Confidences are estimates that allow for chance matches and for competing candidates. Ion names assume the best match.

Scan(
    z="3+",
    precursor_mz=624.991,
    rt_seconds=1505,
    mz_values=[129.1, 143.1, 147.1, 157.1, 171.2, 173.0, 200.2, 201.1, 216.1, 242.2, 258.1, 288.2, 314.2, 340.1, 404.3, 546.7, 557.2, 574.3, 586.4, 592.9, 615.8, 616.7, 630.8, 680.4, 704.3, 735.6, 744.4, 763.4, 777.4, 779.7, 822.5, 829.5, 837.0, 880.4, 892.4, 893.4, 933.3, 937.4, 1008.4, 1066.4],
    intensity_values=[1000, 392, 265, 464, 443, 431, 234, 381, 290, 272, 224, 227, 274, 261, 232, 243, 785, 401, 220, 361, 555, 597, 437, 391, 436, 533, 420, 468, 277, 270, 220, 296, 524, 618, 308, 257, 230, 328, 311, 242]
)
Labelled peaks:
* 557.2 = y5
* 704.3 = y6 +M[+15.9949]
* 933.3 = y8 +TK
* 574.3 = y10 2+ +DV
* 630.8 = y11 2+ +I
* 680.4 = y12 2+ +V
* 744.4 = y13 2+ +Q
* 779.7 = y14 2+ +A
* 837.0 = y15 2+ +N
* 880.4 = y16 2+ +S
* 201.1 = b2 +LS
* 157.1 = y1-H2O
* 173.0 = a2
Suggested sequence: LSNAQVIDVTKM[+15.9949]PNNGR
Confidence: almost certain
Mods: oxidation on M12; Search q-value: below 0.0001

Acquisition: Digested with trypsin. Acquisition: HCD on Orbitrap Fusion. Fragment m/z values are accurate only to about 0.5.